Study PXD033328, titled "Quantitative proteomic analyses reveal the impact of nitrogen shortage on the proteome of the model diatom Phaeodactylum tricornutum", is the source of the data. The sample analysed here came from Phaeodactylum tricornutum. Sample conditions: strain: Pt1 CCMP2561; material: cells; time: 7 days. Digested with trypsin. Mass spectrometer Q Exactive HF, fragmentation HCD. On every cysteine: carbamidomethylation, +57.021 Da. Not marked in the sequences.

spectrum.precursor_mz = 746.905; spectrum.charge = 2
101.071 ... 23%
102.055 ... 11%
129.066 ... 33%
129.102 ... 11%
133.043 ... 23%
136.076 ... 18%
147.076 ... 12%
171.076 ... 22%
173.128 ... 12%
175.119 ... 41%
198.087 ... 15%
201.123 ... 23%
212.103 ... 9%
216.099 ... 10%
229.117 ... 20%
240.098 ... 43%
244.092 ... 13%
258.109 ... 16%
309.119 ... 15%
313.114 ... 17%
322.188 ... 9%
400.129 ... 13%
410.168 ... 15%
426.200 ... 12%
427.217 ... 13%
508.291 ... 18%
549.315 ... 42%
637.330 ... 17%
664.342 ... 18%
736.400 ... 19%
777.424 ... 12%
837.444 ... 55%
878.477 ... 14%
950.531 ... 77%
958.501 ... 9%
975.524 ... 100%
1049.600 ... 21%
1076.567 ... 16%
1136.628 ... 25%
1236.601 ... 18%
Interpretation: LDQSVLTVEYVAR
Probability correct: 99%
PTMs: none
Formula: C66H109N17O22
Calculated monoisotopic mass: 1491.7933 Da
Intensity explained: 42%
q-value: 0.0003
Protein: RRM domain-containing protein (PHATRDRAFT_47737, B7G4Q6)
Residues: 201-213
Protein's organism: Phaeodactylum tricornutum
Neutral mass: 1491.795 Da
Order taken from the database: L1-D2, Y10-A12
Labelled peaks: {"Imm-Q": 101.071, "Imm-E": 102.055, "Imm-Y": 136.076, "y1+": 175.119, "a2+": 201.123, "b2+": 229.117, "b4-H2O+": 426.200, "y4+": 508.291, "y5+": 637.330, "y6+": 736.400, "y7+": 837.444, "y8+": 950.531, "y9+": 1049.600, "y10+": 1136.628}
Likely co-fragmented peptide: EQCTPTLDINFR, charge 2, m/z 747.36; its peaks: b2+ 258.109, y2+ 322.188, y4+ 549.315, y5+ 664.342, y6+ 777.424, y7+ 878.477, y8+ 975.524, y9+ 1076.567, y10+ 1236.601